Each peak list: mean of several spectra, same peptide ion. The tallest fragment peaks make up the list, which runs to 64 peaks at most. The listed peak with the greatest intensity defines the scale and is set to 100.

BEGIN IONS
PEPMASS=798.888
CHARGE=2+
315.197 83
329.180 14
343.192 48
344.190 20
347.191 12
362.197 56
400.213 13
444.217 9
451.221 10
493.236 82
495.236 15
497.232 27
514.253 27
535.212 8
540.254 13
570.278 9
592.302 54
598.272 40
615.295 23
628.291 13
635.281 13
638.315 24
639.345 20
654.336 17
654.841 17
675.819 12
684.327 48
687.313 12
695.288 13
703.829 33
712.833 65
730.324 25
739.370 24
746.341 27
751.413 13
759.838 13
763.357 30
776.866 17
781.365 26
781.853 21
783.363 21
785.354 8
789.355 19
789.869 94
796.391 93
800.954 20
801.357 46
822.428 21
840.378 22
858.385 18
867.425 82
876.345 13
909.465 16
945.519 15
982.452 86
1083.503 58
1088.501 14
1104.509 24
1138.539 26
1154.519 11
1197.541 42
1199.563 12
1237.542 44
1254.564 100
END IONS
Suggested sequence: ATGIGNTDAGFVMGTGK
Confidence: 99%
Not ruled out: nothing close
Calculated monoisotopic mass: 1595.7614 Da; Intensity explained: 73%
Peaks accounted for:
a4: 315.197
TGIG internal: 329.180
b4: 343.192
y4-H2O: 344.190
y4: 362.197
b5: 400.213
y5: 493.236
b6-NH3: 497.232
b6: 514.253
y6: 592.302
b7-NH3: 598.272
b7: 615.295
y14-NH3^2: 675.819
y14^2: 684.327
y15-H2O^2: 703.829
y15^2: 712.833
b8: 730.324
y7: 739.370
y16^2: 763.357
p-H2O^2: 789.869
y8: 796.391
b9: 801.357
b10-H2O: 840.378
b10: 858.385
y9: 867.425
y10: 982.452
y11: 1083.503
b12: 1104.509
y12: 1197.541
y13-NH3: 1237.542
y13: 1254.564

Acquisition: Source organism: Zea mays. The fragmentation method was CID.